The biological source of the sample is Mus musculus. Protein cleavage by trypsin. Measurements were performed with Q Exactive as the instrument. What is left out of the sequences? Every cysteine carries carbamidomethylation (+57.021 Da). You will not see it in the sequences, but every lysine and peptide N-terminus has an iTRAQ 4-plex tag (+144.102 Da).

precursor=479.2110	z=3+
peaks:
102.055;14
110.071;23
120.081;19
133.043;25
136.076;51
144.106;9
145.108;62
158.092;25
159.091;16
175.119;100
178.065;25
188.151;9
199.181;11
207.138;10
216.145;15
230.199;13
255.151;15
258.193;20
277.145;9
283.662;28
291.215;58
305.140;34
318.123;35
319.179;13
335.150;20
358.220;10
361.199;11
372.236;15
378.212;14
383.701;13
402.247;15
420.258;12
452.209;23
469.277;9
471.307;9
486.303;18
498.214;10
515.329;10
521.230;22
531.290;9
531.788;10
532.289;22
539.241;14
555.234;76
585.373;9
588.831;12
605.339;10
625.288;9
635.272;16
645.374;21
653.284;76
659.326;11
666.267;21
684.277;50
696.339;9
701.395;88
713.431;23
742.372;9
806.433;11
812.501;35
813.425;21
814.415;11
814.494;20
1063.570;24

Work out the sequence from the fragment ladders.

The precursor has m/z 479.2110 and charge 3+, which gives a neutral mass of 1434.611 Da.

y ions: C-terminus first, starting mass water plus a proton (19.018):
y1 175.119: +156.101 = R
y2 335.150: +160.031 = C(+57.02)
y3 498.214: +163.064 = Y
y4 555.234: +57.020 = G
y5 684.277: +129.043 = E
From the last y ion up to MH+: 751.34 = unidentified residues

In the b series, reading runs from the N-terminus and begins at a proton (1.007):
b1 305.140: +304.133 = C(+57.02) with the terminal +144.10
b2 452.209: +147.069 = F
b3 539.241: +87.032 = S
b4 653.284: +114.043 = N

Between the cleavages of b 653.284 and y 684.277, by the precursor mass: 99.06 = V

Peptide match CFSNVEGYCR; calc. mass 1434.614 Da.

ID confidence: 0.99
Fragment assignments: 175.12 = y1 | 335.15 = y2 | 498.21 = y3 | 555.23 = y4 | 684.28 = y5 | 305.14 = b1 | 452.21 = b2 | 539.24 = b3 | 653.28 = b4 | 158.09 = y1-NH3 | 318.12 = y2-NH3 | 666.27 = y5-H2O | 521.23 = b3-H2O | 635.27 = b4-H2O | 277.15 = a1 | 625.29 = a4 | 102.06 = imm. E | 120.08 = imm. F | 133.04 = imm. C(cam) | 136.08 = imm. Y | 145.11 = intact tag